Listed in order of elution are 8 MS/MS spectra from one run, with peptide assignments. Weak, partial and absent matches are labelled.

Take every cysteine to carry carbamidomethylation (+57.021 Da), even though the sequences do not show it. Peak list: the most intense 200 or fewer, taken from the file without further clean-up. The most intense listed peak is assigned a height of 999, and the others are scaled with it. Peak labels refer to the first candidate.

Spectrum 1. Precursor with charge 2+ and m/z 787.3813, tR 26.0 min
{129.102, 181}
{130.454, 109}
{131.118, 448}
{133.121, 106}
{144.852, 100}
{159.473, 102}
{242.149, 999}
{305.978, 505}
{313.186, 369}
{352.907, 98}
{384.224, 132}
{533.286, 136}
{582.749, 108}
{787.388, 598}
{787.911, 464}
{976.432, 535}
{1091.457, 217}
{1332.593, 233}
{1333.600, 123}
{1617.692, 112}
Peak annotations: none made
Ranking: unassigned
Observed mass: 1572.748 Da

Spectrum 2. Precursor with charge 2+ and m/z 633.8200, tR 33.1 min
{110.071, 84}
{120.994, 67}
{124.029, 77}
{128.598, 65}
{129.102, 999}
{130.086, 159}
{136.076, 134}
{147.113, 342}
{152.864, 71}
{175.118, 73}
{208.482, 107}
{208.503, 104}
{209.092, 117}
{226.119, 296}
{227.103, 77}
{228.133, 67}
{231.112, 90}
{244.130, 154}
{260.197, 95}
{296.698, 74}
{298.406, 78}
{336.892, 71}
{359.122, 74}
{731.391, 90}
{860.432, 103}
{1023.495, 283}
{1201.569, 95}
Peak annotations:
147.113  y1 +K
260.197  y2 +I
731.391  y6
860.432  y7 +E
1023.495  y8 +Y
244.130  b2 +DK
129.102  y1-H2O
130.086  y1-NH3
226.119  b2-H2O
227.103  b2-NH3
359.122  internal NED
136.076  imm Y
Ranking:
1. DKYENEDLIK (very likely)
PTMs: none; Observed mass: 1265.625 Da

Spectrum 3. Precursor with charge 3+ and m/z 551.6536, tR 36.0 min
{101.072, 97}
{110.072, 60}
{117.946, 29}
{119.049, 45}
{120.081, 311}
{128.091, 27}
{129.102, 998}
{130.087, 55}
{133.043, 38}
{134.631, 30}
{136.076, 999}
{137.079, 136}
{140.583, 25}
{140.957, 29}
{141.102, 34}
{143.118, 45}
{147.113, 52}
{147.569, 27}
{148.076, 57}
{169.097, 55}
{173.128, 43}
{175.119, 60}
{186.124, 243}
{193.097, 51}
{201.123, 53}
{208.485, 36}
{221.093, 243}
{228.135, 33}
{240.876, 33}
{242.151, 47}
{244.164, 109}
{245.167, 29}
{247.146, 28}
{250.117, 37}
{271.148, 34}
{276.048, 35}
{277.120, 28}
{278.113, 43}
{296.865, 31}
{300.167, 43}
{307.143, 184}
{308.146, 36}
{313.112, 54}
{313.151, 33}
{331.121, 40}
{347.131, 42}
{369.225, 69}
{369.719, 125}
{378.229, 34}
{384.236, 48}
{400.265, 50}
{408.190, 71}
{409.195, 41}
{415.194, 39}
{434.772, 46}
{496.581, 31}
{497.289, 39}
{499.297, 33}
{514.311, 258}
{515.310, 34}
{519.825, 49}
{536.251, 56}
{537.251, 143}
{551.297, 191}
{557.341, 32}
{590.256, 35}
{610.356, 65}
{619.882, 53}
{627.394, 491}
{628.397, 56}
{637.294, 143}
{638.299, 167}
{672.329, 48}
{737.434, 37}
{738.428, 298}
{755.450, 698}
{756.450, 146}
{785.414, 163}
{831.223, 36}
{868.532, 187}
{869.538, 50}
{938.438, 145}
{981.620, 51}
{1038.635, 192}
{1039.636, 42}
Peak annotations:
147.113  y1 +K
244.164  y2 +P
400.265  y3 +R
514.311  y4 +N
627.394  y5 +L
755.450  y6 +Q
378.229  y6++
868.532  y7 +I
434.772  y7++
981.620  y8 +L
1038.635  y9 +G
519.825  y9++
619.882  y11++ +TV
186.124  b2 +GK
300.167  b3 +N
415.194  b4 +N[Deamidated]
672.329  b7 +TVG
785.414  b8 +L
129.102  y1-H2O
130.087  y1-NH3
738.428  y6-NH3
369.719  y6-NH3++
169.097  b2-NH3
173.128  internal TV-CO
201.123  internal TV
228.135  internal LN
242.151  internal IQ
384.236  internal LNR
101.072  imm Q
245.167  y2 isotope
515.310  y4 isotope
628.397  y5 isotope
756.450  y6 isotope
869.538  y7 isotope
1039.636  y9 isotope
Ranking:
1. GKNN[Deamidated]TVGLIQLNRPK (very likely)
PTMs: deamidation on N4; Observed mass: 1651.939 Da

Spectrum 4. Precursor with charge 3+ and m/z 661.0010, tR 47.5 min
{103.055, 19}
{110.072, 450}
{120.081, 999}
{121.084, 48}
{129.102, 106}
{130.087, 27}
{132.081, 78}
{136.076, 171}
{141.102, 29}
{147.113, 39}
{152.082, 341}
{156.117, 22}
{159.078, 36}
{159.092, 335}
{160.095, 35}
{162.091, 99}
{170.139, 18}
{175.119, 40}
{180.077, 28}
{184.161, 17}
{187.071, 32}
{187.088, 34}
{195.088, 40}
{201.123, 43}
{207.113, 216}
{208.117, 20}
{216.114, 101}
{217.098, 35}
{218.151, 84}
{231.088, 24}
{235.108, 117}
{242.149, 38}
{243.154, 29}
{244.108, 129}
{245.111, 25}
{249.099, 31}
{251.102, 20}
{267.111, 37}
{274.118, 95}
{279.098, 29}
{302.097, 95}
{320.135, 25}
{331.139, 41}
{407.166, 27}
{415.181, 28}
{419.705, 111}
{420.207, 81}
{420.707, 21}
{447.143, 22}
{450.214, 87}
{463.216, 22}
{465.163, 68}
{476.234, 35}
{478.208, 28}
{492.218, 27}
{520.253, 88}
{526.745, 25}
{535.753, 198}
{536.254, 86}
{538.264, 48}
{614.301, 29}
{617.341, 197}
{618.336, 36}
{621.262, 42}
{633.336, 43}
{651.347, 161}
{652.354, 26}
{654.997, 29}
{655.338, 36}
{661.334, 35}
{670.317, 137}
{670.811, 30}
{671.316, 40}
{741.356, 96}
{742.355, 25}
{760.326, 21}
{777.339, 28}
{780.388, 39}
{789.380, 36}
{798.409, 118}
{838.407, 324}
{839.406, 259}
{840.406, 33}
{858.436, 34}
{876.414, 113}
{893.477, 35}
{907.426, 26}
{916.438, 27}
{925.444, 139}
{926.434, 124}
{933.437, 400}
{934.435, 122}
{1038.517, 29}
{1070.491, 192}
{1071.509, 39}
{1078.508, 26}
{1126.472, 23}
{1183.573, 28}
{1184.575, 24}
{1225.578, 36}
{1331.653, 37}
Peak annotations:
175.119  y1 +R
617.341  y6
789.380  y8 +GD
876.414  y9 +S
933.437  y10 +G
1070.491  y11 +H
535.753  y11++
1183.573  y12 +L
180.077  b1 +[Acetyl]-H
267.111  b2 +S
538.264  b5 +ASL
651.347  b6 +I
798.409  b7 +F
526.745  y11-H2O++
249.099  b2-H2O
320.135  b3-H2O
407.166  b4-H2O
520.253  b5-H2O
633.336  b6-H2O
893.477  b8-H2O
838.407  b17-H2O++
152.082  a1
654.997  parent-H2O+++
159.078  internal SA
195.088  internal HG
201.123  internal SL
110.072  imm H
120.081  imm F
121.084  imm F isotope
536.254  y11++ isotope
652.354  b6 isotope
934.435  y10 isotope
1184.575  y12 isotope
Ranking:
1. [Acetyl]-HSASLIFLHGSGDSGQGLR (very likely)
PTMs: acetylation on the N-terminus; Observed mass: 1979.981 Da

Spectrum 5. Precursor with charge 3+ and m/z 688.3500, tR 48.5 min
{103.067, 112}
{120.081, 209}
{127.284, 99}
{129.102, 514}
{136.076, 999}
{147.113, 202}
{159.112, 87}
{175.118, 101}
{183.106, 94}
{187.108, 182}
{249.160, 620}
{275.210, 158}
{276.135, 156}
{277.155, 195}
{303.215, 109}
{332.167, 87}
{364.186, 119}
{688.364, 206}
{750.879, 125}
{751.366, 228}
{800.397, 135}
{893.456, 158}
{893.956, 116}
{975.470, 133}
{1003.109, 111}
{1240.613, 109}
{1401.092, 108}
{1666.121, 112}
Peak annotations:
147.113  y1 +K
275.210  y2 +K
750.879  y11++
800.397  y12++ +V
893.456  y14++ +SV
277.155  b2 +LY
364.186  b3 +S
129.102  y1-H2O
187.108  y3-NH3++
249.160  a2
276.135  internal FQ
120.081  imm F
136.076  imm Y
893.956  y14++ isotope
Ranking:
1. LYSVVFQEICNRYDKK via the M+1 peak (very likely)
PTMs: only the fixed ones; Observed mass: 2062.028 Da (M+1 peak)

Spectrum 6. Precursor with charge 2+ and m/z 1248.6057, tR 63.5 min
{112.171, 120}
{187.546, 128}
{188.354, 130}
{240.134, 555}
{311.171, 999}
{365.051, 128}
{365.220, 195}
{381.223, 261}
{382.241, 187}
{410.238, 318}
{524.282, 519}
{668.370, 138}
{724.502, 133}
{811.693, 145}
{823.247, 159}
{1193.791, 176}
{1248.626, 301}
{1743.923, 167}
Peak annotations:
381.223  y3 +PHK
240.134  b2 +[Delta:H(2)C(2)]-VN
311.171  b3 +A
410.238  b4 +V
524.282  b5 +N
382.241  a4
Ranking:
1. [Delta:H(2)C(2)]-VNAVNPTVVMTSMGQATWSDPHK (toss-up)
Observed mass: 2495.197 Da

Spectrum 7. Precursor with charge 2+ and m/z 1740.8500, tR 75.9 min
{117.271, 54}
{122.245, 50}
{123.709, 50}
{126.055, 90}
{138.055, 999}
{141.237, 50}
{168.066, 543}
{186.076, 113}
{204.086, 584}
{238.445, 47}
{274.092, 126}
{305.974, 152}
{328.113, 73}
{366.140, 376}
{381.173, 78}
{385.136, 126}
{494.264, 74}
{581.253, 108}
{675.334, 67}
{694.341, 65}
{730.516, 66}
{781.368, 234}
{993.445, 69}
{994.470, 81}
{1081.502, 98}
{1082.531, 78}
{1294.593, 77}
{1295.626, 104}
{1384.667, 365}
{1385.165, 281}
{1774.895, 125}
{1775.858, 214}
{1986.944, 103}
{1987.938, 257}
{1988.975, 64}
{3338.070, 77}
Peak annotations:
675.334  y5
1081.502  y9
1775.858  y16
1987.938  y18 +PD
994.470  y18++
1384.667  y26++
581.253  b6-H2O
694.341  b7-H2O
328.113  internal PDD
381.173  internal PGPE
1385.165  y26++ isotope
Ranking:
1. LGPDDTLPGPELSAEPDGPLNVN[Deamidated]VFTSAEELER via the M+1 peak (toss-up)
2. LGPDDTLPGPELSAEPDGPLN[Deamidated]VNVFTSAEELER via the M+1 peak (long shot)
Observed mass: 3479.685 Da (M+1 peak)

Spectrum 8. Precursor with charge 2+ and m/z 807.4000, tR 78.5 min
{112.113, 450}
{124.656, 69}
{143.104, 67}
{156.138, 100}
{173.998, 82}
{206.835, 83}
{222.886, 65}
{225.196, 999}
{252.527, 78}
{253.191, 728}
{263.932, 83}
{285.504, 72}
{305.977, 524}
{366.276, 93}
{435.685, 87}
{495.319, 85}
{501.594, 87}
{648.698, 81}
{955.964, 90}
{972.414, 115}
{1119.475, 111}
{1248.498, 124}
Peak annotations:
972.414  y8
1119.475  y9 +F
253.191  b2 +[Delta:H(2)C(2)]-LL
366.276  b3 +L
495.319  b4 +E
112.113  a1
225.196  a2
Ranking:
1. [Delta:H(2)C(2)]-LLLEFTDTSYEEK (toss-up)
Observed mass: 1612.785 Da

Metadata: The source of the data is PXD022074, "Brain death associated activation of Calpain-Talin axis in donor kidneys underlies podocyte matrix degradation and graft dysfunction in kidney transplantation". The sample comes from Homo sapiens. Recorded for this sample: run type: fraction series; material: kidney cortex biopsy, pooled; fraction: gel slice 19. Protease used: trypsin. Instrument = Q Exactive HF.